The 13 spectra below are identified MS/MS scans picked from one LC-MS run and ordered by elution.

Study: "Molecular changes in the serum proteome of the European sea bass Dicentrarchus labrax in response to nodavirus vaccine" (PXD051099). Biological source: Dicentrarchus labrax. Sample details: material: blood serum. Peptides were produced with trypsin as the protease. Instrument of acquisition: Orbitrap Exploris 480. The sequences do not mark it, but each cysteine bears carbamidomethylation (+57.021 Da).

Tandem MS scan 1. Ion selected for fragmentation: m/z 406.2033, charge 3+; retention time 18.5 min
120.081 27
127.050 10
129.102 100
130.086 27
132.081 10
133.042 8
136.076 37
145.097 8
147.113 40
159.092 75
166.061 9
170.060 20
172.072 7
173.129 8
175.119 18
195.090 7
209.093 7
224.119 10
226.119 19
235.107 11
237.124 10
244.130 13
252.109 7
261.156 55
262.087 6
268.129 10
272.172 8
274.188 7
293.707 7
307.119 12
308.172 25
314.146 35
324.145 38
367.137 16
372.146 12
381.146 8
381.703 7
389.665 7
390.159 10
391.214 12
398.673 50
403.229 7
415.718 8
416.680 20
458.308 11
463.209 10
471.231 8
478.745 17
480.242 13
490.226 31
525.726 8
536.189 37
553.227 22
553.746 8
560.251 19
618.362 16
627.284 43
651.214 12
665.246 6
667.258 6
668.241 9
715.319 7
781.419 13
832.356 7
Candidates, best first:
1) GNTYYSKEVR: 90%
Share of listed intensity explained: 11%
Peak labels: {"136.076": "imm. Y", "172.072": "b(2)", "175.119": "y(1)", "274.188": "y(2)", "391.214": "y(6)^2", "403.229": "y(3)", "463.209": "b(8)-H2O^2", "618.362": "y(5)", "781.419": "y(6)"}

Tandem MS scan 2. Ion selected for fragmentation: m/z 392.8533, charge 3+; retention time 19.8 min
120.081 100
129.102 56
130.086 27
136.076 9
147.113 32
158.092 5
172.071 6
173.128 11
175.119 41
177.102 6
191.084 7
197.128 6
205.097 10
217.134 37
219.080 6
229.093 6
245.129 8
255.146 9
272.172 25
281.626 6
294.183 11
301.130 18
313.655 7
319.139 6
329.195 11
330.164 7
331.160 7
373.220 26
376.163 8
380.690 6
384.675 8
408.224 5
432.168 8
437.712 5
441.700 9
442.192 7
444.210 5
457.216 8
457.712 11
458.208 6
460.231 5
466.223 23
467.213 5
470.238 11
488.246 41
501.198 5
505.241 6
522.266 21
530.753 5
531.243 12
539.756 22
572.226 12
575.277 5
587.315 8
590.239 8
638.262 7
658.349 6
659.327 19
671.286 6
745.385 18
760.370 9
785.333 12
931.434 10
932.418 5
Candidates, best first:
1) MYHSAVDTPR: 99%
Share of listed intensity explained: 26%
Peak labels: {"136.076": "imm. Y", "158.092": "y(1)-NH3", "175.119": "y(1)", "255.146": "y(2)-NH3", "272.172": "y(2)", "373.220": "y(3)", "432.168": "b(3)", "470.238": "y(4)-H2O", "488.246": "y(4)", "572.226": "b(5)-H2O", "587.315": "y(5)", "590.239": "b(5)", "658.349": "y(6)", "745.385": "y(7)"}

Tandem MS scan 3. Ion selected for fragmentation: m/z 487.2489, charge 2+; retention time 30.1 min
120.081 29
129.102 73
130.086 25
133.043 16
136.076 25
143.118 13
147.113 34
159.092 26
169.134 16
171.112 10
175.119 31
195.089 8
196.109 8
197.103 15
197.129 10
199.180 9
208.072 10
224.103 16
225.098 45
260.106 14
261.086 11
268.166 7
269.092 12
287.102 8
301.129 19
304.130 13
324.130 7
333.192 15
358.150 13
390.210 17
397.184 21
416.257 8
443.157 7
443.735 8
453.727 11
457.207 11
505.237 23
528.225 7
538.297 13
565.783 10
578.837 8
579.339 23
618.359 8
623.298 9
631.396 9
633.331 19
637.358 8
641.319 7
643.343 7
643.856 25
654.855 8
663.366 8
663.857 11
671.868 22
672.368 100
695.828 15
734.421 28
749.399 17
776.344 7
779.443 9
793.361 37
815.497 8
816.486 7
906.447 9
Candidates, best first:
1) SHMATLWK: 99%
Share of listed intensity explained: 27%
Peak labels: {"129.102": "y(1)-H2O", "130.086": "y(1)-NH3", "147.113": "y(1)", "159.092": "imm. W", "197.103": "a(2)", "225.098": "b(2)", "304.130": "internal MAT", "333.192": "y(2)", "443.735": "y(7)^2", "528.225": "b(5)", "618.359": "y(5)", "623.298": "b(6)-H2O", "749.399": "y(6)"}

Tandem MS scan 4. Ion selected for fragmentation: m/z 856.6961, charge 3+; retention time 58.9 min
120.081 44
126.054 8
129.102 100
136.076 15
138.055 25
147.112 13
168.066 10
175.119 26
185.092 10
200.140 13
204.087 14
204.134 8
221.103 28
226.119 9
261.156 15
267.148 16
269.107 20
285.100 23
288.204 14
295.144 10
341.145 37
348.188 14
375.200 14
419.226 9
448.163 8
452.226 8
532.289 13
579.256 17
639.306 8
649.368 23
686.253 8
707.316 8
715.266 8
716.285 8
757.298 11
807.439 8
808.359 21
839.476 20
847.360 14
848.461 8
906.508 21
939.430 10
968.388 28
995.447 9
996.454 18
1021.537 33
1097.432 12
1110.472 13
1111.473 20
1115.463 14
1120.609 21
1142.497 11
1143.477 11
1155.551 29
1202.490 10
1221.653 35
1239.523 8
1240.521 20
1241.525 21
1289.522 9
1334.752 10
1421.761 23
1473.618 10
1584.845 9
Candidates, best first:
1) M[Oxidation]HYEDNPTDHDHMFFFLNNK: 90%
Share of listed intensity explained: 29%
Peak labels: {"120.081": "imm. F", "129.102": "y(1)-H2O", "136.076": "imm. Y", "147.112": "y(1)", "221.103": "b(2)-CH4SO", "261.156": "y(2)", "285.100": "b(2)", "375.200": "y(3)", "448.163": "b(3)", "686.253": "b(11)^2", "996.454": "y(16)^2", "1097.432": "b(17)^2", "1142.497": "y(18)^2", "1202.490": "b(19)-H2O^2"}
Probably co-isolated: FFSSGCAPGADPSSSFCTQCAGSGK, charge 3, m/z 857.35; its peaks: y(2) 204.134, b(2) 295.144, y(4) 348.188, y(5) 419.226, y(6) 579.256, y(7) 707.316, b(7) 757.298, y(8) 808.359, y(9) 968.388, y(10) 1115.463, y(12) 1289.522, y(14) 1473.618

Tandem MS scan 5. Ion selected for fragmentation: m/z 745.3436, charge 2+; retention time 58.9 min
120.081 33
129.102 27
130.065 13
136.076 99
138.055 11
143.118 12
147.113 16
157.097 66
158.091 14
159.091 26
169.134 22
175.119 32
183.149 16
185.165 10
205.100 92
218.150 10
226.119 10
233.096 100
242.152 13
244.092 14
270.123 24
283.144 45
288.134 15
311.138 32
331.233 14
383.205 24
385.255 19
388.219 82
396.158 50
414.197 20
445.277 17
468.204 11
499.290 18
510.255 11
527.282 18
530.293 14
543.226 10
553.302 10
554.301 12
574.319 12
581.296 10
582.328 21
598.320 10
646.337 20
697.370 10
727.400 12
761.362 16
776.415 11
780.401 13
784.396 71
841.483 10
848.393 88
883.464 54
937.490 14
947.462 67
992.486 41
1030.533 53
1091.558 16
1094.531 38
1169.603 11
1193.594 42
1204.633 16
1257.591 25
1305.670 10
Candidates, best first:
1) TMYFVSDNM[Oxidation]PLR: 99%
Share of listed intensity explained: 52%
Peak labels: {"120.081": "imm. F", "136.076": "imm. Y", "158.091": "y(1)-NH3", "175.119": "y(1)", "205.100": "a(2)", "233.096": "b(2)", "385.255": "y(3)", "396.158": "b(3)", "543.226": "b(4)", "646.337": "y(5)", "761.362": "y(6)", "784.396": "y(7)-CH4SO", "848.393": "y(7)", "883.464": "y(8)-CH4SO", "947.462": "y(8)", "1030.533": "y(9)-CH4SO", "1094.531": "y(9)", "1193.594": "y(10)-CH4SO", "1257.591": "y(10)"}

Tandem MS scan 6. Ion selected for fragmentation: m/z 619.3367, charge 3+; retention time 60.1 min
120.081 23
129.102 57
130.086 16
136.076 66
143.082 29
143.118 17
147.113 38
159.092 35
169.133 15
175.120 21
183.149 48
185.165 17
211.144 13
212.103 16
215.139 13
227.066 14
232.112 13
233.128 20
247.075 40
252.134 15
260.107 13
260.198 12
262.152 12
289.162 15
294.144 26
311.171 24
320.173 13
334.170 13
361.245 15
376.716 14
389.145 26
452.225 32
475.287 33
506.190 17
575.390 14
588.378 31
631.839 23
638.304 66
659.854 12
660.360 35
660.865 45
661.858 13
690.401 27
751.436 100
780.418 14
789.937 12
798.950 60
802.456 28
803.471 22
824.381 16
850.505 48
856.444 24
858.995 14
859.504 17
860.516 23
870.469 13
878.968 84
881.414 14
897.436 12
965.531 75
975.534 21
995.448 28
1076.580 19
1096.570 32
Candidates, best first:
1) VCGRPPITDGIDTLTLK: 99%
Share of listed intensity explained: 25%
Peak labels: {"129.102": "y(1)-H2O", "130.086": "y(1)-NH3", "147.113": "y(1)", "232.112": "a(2)", "260.107": "b(2)", "260.198": "y(2)", "334.170": "b(6)^2", "361.245": "y(3)", "690.401": "y(6)", "780.418": "b(7)", "789.937": "y(15)-H2O^2", "798.950": "y(15)^2", "860.516": "y(8)", "878.968": "y(16)^2", "975.534": "y(9)", "1076.580": "y(10)"}
Probably co-isolated: AAMDVYLTQVK, charge 2, m/z 619.83; its peaks: b(2) 143.082, y(4) 475.287, y(6) 751.436, y(7) 850.505, y(8) 965.531, y(9) 1096.570

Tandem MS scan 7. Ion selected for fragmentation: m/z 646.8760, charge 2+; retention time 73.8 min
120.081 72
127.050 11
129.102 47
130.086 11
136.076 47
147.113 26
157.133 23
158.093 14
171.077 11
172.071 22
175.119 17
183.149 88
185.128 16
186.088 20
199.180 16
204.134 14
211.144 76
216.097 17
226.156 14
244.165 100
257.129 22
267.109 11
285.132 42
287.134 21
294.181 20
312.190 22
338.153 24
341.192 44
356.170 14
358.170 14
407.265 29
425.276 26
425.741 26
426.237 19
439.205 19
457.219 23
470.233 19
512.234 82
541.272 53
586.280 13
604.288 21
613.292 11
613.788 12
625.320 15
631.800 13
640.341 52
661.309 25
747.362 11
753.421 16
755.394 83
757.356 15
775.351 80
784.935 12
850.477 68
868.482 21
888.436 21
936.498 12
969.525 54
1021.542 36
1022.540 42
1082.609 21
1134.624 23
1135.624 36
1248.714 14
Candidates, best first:
1) LPITLPEGIDPK: 99%
Share of listed intensity explained: 39%
Peak labels: {"129.102": "y(1)-H2O", "130.086": "y(1)-NH3", "147.113": "y(1)", "183.149": "a(2)", "211.144": "b(2)", "226.156": "y(2)-H2O", "244.165": "y(2)", "294.181": "internal PIT-H2O", "312.190": "internal PIT", "407.265": "b(4)-H2O", "425.276": "b(4)", "425.741": "y(8)-H2O^2", "512.234": "internal PEGID", "755.394": "y(7)", "868.482": "y(8)", "969.525": "y(9)", "1082.609": "y(10)"}

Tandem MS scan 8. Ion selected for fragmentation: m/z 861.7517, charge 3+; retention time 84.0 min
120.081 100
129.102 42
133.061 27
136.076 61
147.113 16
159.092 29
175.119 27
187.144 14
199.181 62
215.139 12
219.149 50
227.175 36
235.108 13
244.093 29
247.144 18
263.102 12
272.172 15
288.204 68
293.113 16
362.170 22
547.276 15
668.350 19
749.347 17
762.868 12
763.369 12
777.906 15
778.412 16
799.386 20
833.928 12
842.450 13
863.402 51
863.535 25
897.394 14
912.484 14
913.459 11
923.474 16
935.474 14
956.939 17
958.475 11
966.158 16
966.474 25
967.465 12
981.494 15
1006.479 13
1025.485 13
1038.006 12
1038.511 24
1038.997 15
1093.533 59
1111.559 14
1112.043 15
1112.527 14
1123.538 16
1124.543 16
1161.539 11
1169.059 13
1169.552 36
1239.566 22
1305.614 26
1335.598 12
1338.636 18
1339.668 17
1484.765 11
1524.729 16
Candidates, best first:
1) VFDFNDYQAGSALDKLMGEGHLR: 90%
Share of listed intensity explained: 37%
Peak labels: {"120.081": "imm. F", "136.076": "imm. Y", "175.119": "y(1)", "219.149": "a(2)", "244.093": "internal GEG", "247.144": "b(2)", "288.204": "y(2)", "362.170": "b(3)", "668.350": "y(6)", "777.906": "y(15)^2", "778.412": "y(15)^2 M+1", "799.386": "y(7)", "912.484": "y(8)", "923.474": "y(17)^2", "1038.006": "y(19)^2", "1038.511": "y(19)^2 M+1", "1111.559": "y(20)^2", "1169.059": "y(21)^2"}

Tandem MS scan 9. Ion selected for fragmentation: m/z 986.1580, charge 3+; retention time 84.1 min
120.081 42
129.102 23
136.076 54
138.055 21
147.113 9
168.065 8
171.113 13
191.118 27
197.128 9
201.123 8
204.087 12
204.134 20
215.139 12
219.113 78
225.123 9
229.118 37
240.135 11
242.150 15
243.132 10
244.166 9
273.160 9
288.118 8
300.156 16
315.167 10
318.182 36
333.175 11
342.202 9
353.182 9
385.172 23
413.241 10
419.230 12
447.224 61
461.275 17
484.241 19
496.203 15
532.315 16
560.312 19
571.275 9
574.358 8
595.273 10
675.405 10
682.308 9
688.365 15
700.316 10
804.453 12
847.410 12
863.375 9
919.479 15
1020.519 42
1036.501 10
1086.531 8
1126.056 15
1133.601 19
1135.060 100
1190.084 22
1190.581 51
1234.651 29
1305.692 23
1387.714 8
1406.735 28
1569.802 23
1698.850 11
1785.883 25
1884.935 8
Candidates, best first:
1) FAVEIQPTGEVSEYTATITDETLKEGK: 99%
Share of listed intensity explained: 87%
Peak labels: {"120.081": "imm. F", "129.102": "y(1)-H2O", "136.076": "imm. Y", "147.113": "y(1)", "171.113": "internal AV", "191.118": "a(2)", "197.128": "internal TI-H2O", "201.123": "internal VE-CO", "204.134": "y(2)", "215.139": "internal TI", "219.113": "b(2)", "225.123": "internal EI-H2O", "229.118": "internal VE", "242.150": "internal IQ", "243.132": "internal EI", "288.118": "internal TGE", "300.156": "internal AVE", "315.167": "y(3)-H2O", "318.182": "b(3)", "333.175": "y(3)", "342.202": "internal VEI", "385.172": "internal PTGE", "413.241": "internal AVEI", "419.230": "a(4)", "447.224": "b(4)", "461.275": "y(4)", "484.241": "internal PTGEV", "532.315": "a(5)", "560.312": "b(5)", "571.275": "internal PTGEVS", "574.358": "y(5)", "675.405": "y(6)", "688.365": "b(6)", "804.453": "y(7)", "919.479": "y(8)", "1020.519": "y(9)", "1086.531": "y(20)^2", "1126.056": "y(21)-H2O^2", "1133.601": "y(10)", "1135.060": "y(21)^2", "1190.084": "y(22)-H2O^2", "1190.581": "y(22)-NH3^2", "1234.651": "y(11)", "1305.692": "y(12)", "1406.735": "y(13)", "1569.802": "y(14)", "1698.850": "y(15)", "1785.883": "y(16)", "1884.935": "y(17)"}

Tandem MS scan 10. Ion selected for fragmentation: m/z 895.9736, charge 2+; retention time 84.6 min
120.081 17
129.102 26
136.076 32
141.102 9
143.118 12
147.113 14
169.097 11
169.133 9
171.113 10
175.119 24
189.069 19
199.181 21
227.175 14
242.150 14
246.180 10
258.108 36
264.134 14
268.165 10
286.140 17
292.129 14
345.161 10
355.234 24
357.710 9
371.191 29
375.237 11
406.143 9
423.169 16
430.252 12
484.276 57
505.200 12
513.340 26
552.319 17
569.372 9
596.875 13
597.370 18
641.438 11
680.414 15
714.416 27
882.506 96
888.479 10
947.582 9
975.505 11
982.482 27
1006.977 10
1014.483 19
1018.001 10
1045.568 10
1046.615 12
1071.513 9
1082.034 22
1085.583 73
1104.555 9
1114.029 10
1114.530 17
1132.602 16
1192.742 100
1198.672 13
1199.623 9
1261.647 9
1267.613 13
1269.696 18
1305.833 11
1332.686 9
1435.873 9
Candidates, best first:
1) QYMVAIPAVLEAGAETK: 85%
Share of listed intensity explained: 19%
Peak labels: {"129.102": "y(1)-H2O", "136.076": "imm. Y", "147.113": "y(1)", "264.134": "a(2)", "292.129": "b(2)", "406.143": "b(3)-NH3", "423.169": "b(3)", "1085.583": "y(11)", "1198.672": "y(12)", "1269.696": "y(13)"}
Probably co-isolated: GIDLFKGPQYYHYESPMILAMGR, charge 3, m/z 896.11; its peaks: b(2) 171.113, y(1) 175.119, b(3) 286.140, y(8) 888.479, y(9) 975.505, y(10) 1104.555, y(11) 1267.613

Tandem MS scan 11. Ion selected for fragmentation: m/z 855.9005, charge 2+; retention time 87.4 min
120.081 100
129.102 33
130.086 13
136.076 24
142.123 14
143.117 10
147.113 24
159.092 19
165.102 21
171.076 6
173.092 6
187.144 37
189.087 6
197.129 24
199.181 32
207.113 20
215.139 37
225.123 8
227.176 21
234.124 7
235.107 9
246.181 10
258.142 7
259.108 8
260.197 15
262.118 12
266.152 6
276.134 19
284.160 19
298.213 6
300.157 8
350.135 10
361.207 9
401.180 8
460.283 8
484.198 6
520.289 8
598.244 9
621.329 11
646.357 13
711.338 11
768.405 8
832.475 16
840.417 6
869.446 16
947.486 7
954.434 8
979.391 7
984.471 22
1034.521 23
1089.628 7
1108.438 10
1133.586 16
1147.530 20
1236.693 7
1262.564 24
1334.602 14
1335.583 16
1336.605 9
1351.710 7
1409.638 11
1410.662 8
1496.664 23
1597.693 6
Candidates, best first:
1) ITSFDYDTFTMELK: 99%
Share of listed intensity explained: 53%
Peak labels: {"120.081": "imm. F", "129.102": "y(1)-H2O", "130.086": "y(1)-NH3", "136.076": "imm. Y", "147.113": "y(1)", "171.076": "internal TS-H2O", "187.144": "a(2)", "189.087": "internal TS", "197.129": "b(2)-H2O", "207.113": "internal SF-CO", "215.139": "b(2)", "235.107": "internal SF", "260.197": "y(2)", "284.160": "b(3)-H2O", "350.135": "internal SFD", "621.329": "y(5)", "768.405": "y(6)", "869.446": "y(7)", "984.471": "y(8)", "1147.530": "y(9)", "1262.564": "y(10)", "1409.638": "y(11)", "1496.664": "y(12)"}

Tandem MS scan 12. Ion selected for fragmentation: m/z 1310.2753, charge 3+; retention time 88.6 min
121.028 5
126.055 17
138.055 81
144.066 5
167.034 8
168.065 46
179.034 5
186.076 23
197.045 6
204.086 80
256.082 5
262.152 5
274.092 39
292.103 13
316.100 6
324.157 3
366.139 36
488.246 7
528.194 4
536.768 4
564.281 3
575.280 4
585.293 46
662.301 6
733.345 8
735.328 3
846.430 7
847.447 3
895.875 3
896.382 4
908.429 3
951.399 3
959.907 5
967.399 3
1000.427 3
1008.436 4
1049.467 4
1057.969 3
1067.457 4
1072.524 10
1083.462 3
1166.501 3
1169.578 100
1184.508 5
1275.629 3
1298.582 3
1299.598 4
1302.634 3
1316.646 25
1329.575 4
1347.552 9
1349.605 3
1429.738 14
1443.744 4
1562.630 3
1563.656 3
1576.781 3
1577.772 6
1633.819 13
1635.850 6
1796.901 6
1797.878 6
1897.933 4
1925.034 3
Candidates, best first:
1) VPADHSQSCTTYSQNNQLTYGFLFPPELASSPESR: 99%
Share of listed intensity explained: 43%
Peak labels: {"262.152": "y(2)", "324.157": "internal PPE", "488.246": "y(4)", "536.768": "y(10)^2", "575.280": "y(5)", "585.293": "y(11)^2", "662.301": "y(6)", "733.345": "y(7)", "735.328": "b(7)", "846.430": "y(8)", "895.875": "b(16)^2", "896.382": "b(16)^2 M+1", "951.399": "b(17)-NH3^2", "959.907": "b(17)^2", "1057.969": "b(19)-H2O^2", "1072.524": "y(10)", "1083.462": "b(10)", "1166.501": "b(11)-H2O", "1169.578": "y(11)", "1184.508": "b(11)", "1298.582": "b(23)-NH3^2", "1299.598": "y(12)-NH3", "1316.646": "y(12)", "1329.575": "b(12)-H2O", "1347.552": "b(12)", "1429.738": "y(13)", "1562.630": "b(14)", "1576.781": "y(14)", "1577.772": "y(14) M+1", "1633.819": "y(15)", "1796.901": "y(16)", "1897.933": "y(17)"}

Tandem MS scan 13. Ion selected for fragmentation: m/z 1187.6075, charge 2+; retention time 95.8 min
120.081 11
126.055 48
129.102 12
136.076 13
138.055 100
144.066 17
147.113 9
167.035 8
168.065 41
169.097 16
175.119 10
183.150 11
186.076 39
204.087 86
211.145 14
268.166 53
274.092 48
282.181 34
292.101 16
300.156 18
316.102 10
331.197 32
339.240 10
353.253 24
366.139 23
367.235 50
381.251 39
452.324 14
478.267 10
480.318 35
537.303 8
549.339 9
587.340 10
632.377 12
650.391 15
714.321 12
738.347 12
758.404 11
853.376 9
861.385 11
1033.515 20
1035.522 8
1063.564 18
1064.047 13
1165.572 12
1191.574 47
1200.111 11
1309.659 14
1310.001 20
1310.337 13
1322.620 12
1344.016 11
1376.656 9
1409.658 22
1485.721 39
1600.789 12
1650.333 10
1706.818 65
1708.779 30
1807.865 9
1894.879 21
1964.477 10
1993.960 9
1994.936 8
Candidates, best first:
1) IPAVVSTPSISMPQLDMEFPSK: 99%
Share of listed intensity explained: 41%
Peak labels: {"120.081": "imm. F", "129.102": "y(1)-H2O", "147.113": "y(1)", "183.150": "a(2)", "211.145": "b(2)", "268.166": "internal PAV", "282.181": "b(3)", "331.197": "y(3)", "353.253": "a(4)", "367.235": "internal PAVV", "381.251": "b(4)", "452.324": "a(5)", "478.267": "y(4)", "480.318": "b(5)", "549.339": "b(6)-H2O", "650.391": "b(7)-H2O", "738.347": "y(6)", "853.376": "y(7)", "1191.574": "y(10)", "1322.620": "y(11)", "1409.658": "y(12)", "1706.818": "y(15)", "1807.865": "y(16)", "1894.879": "y(17)", "1993.960": "y(18)"}